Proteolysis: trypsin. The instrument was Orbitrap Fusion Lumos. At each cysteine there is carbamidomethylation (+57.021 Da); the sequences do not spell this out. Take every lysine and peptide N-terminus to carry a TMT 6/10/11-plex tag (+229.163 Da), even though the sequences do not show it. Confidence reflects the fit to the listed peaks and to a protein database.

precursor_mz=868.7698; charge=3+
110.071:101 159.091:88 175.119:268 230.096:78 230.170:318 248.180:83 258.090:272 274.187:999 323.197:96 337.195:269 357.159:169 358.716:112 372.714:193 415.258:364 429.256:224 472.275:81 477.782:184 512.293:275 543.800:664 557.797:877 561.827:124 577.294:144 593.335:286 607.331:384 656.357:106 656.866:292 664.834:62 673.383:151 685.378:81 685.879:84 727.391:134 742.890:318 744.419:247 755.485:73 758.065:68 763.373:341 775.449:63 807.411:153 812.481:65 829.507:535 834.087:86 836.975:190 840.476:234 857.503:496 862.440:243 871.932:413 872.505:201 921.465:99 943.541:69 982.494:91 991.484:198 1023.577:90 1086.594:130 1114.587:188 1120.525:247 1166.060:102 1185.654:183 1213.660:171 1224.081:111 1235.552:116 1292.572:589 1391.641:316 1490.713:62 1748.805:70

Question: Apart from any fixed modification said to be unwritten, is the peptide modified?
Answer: Nope.

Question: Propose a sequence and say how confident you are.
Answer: GRTEAIPCVVGDEEVWTSDVR
Est. probability: 0.99

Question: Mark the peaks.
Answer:
imm(W) 159.09
y1 175.12
internal-PC-CO 230.10
whole tag 230.17
internal-PC 258.09
y2 274.19
b4 2+ 337.20
internal-PCV 357.16
b5 2+ 372.71
b6 2+ 429.26
b7 2+ 477.78
b8 2+ 557.80
y5 577.29
b9 2+ 607.33
b4-NH3 656.36
b10 2+ 656.87
b4 673.38
b11 2+ 685.38
b11 2+ M+1 685.88
b5-NH3 727.39
b12 2+ 742.89
b5 744.42
y6 763.37
b13 2+ 807.41
a6 829.51
b6-NH3 840.48
b6 857.50
y7 862.44
b14 2+ 871.93
b15 2+ 921.47
y8 991.48
a8 1086.59
b8 1114.59
y9 1120.53
b19 2+ 1166.06
a9 1185.65
b9 1213.66
y10 1235.55
y11 1292.57
y12 1391.64
y13 1490.71